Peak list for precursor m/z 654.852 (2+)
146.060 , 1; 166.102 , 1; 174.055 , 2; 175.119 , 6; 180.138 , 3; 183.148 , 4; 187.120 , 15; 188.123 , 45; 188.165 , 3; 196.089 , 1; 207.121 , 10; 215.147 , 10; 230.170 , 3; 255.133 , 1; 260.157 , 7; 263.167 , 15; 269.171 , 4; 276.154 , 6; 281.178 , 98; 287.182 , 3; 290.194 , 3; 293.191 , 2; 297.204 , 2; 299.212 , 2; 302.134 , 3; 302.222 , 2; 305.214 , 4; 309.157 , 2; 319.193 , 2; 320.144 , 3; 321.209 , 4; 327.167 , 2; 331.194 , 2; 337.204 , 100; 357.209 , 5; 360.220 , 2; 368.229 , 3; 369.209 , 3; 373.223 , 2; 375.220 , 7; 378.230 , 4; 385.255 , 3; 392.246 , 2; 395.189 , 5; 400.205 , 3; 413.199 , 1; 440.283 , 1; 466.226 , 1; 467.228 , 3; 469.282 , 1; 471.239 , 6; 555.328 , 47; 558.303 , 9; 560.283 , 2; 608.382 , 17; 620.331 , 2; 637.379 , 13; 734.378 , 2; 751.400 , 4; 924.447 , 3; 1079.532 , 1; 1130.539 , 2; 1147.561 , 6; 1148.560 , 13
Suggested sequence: (+304.21)-SGGNNW(+3.99)PLR 40%
Observed mass: 1307.689 Da
Fragment annotation:
146.060 , 1 ?; 166.102 , 1 ?; 174.055 , 2 ?; 175.119 , 6 y1; 180.138 , 3 ?; 183.148 , 4 ?; 187.120 , 15 ?; 188.123 , 45 ?; 188.165 , 3 ?; 196.089 , 1 ?; 207.121 , 10 ?; 215.147 , 10 ?; 230.170 , 3 ?; 255.133 , 1 ?; 260.157 , 7 ?; 263.167 , 15 ?; 269.171 , 4 ?; 276.154 , 6 ?; 281.178 , 98 ?; 287.182 , 3 ?; 290.194 , 3 ?; 293.191 , 2 ?; 297.204 , 2 ?; 299.212 , 2 ?; 302.134 , 3 ?; 302.222 , 2 ?; 305.214 , 4 cleaved tag; 309.157 , 2 ?; 319.193 , 2 ?; 320.144 , 3 ?; 321.209 , 4 ?; 327.167 , 2 ?; 331.194 , 2 ?; 337.204 , 100 ?; 357.209 , 5 ?; 360.220 , 2 ?; 368.229 , 3 y3-NH3; 369.209 , 3 ?; 373.223 , 2 ?; 375.220 , 7 ?; 378.230 , 4 ?; 385.255 , 3 y3; 392.246 , 2 b1; 395.189 , 5 ?; 400.205 , 3 ?; 413.199 , 1 ?; 440.283 , 1 ?; 466.226 , 1 ?; 467.228 , 3 ?; 469.282 , 1 ?; 471.239 , 6 ?; 555.328 , 47 ?; 558.303 , 9 y4-NH3; 560.283 , 2 ?; 608.382 , 17 ?; 620.331 , 2 b4; 637.379 , 13 ?; 734.378 , 2 b5; 751.400 , 4 ?; 924.447 , 3 b6; 1079.532 , 1 ?; 1130.539 , 2 ?; 1147.561 , 6 ?; 1148.560 , 13 ?

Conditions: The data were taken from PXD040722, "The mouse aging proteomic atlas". The sample was obtained from Mus musculus. Experimental condition: strain: C57BL/6J; genotype: wild type; mixed in run: ages 6, 15, 24 and 30 months. Protein cleavage by trypsin. MS/MS acquired on Orbitrap Fusion Lumos.